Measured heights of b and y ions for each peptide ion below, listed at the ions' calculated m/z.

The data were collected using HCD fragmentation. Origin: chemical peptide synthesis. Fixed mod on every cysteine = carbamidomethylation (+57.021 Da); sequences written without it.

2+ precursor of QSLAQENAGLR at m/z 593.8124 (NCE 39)
(175.119,43) [y1+] (216.098,24) [b2+] (288.203,6) [y2+] (329.182,15) [b3+] (345.224,23) [y3+]
(400.219,3) [b4+] (416.262,22) [y4+] (530.305,57) [y5+] (659.347,70) [y6+] (787.406,75) [y7+]
(858.443,100) [y8+] (971.527,49) [y9+] (1058.559,21) [y10+]

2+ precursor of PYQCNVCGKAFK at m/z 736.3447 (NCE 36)
(147.113,100) [y1+] (261.123,51) [b2+] (294.181,32) [y2+] (365.218,22) [y3+] (389.182,26) [b3+]
(493.313,7) [y4+] (550.335,24) [y5+] (710.365,45) [y6+] (762.324,5) [b6+] (809.434,14) [y7+]
(923.477,26) [y8+] (1083.507,38) [y9+] (1211.566,8) [y10+] (1374.629,5) [y11+]

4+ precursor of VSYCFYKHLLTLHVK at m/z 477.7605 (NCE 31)
(147.113,78) [y1+] (187.108,15) [b2+] (246.181,39) [y2+] (383.240,20) [y3+] (412.274,2) [y7++]
(480.803,15) [y8++] (496.324,10) [y4+] (520.290,21) [y12+++] (544.851,11) [y9++] (574.645,19) [y13+++]
(597.372,43) [y5+] (603.655,28) [y14+++] (626.382,14) [y10++] (699.916,37) [y11++] (710.456,43) [y6+]
(779.932,100) [y12++] (823.540,22) [y7+] (831.927,6) [b13++] (861.463,2) [y13++] (960.599,25) [y8+]
(1088.694,6) [y9+] (1251.757,3) [y10+]

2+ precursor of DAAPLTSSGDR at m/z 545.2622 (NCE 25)
(187.071,19) [b2+] (258.108,12) [b3+] (355.161,1) [b4+] (416.712,100) [y8++] (434.199,2) [y4+]
(452.230,17) [y9++] (521.231,6) [y5+] (622.279,13) [y6+] (735.363,4) [y7+] (832.416,40) [y8+]
(903.453,3) [y9+]

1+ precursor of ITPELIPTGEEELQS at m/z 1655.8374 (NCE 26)
(441.234,2) [b4+] (554.318,12) [b5+] (667.403,17) [b6+] (764.455,1) [b7+] (865.503,2) [b8+]
(922.524,1) [b9+] (989.442,100) [y9+] (1051.567,3) [b10+] (1102.526,7) [y10+] (1180.610,3) [b11+]
(1215.610,2) [y11+] (1309.652,5) [b12+] (1422.736,6) [b13+] (1441.706,18) [y13+] (1550.795,5) [b14+]

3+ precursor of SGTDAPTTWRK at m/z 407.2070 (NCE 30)
(145.061,33) [b2+] (147.113,7) [y1+] (246.108,4) [b3+] (295.674,7) [y4++] (303.214,8) [y2+]
(346.198,4) [y5++] (361.135,2) [b4+] (394.724,100) [y6++] (430.243,41) [y7++] (432.173,3) [b5+]
(487.756,16) [y8++] (489.293,35) [y3+] (538.280,11) [y9++] (566.791,8) [y10++] (590.341,60) [y4+]
(691.389,49) [y5+] (788.441,89) [y6+] (859.478,13) [y7+] (974.505,8) [y8+]